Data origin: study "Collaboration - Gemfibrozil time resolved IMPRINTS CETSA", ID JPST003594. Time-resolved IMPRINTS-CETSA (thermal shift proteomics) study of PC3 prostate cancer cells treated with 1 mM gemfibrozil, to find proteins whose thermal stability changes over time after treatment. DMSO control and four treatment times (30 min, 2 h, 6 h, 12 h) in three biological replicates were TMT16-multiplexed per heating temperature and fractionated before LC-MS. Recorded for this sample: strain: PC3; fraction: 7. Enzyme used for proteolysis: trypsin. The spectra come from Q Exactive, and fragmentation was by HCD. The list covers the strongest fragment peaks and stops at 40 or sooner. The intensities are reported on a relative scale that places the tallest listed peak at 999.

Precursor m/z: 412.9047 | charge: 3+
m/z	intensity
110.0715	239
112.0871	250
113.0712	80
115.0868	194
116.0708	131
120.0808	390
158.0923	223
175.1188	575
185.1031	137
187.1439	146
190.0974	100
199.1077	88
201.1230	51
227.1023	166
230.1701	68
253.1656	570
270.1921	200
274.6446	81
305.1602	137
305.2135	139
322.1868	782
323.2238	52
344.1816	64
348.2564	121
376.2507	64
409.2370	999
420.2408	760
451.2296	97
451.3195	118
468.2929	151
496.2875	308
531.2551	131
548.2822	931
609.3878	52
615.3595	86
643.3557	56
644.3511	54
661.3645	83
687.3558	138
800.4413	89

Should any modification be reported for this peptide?
The answer is yes: a TMTpro tag on the N-terminus.

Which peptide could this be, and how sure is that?
[+304.2071]-DIRPEFR
Estimated confidence: 99%

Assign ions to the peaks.
- 175.1188: y1
- 322.1868: y2
- 451.2296: y3
- 548.2822: y4
- 274.6446: y4^2+
- 409.2370: y6^2+
- 420.2408: b1
- 158.0923: y1-NH3
- 305.1602: y2-NH3
- 531.2551: y4-NH3
- 687.3558: y5-NH3
- 344.1816: y5-NH3^2+
- 800.4413: y6-NH3
- 199.1077: int. PE-CO
- 227.1023: int. PE
- 270.1921: int. IR
- 496.2875: int. IRPE
- 112.0871: immonium R-NH3
- 120.0808: immonium F
- 305.2135: cleaved tag

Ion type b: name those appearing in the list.
b1.

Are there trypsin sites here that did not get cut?
Count: 0.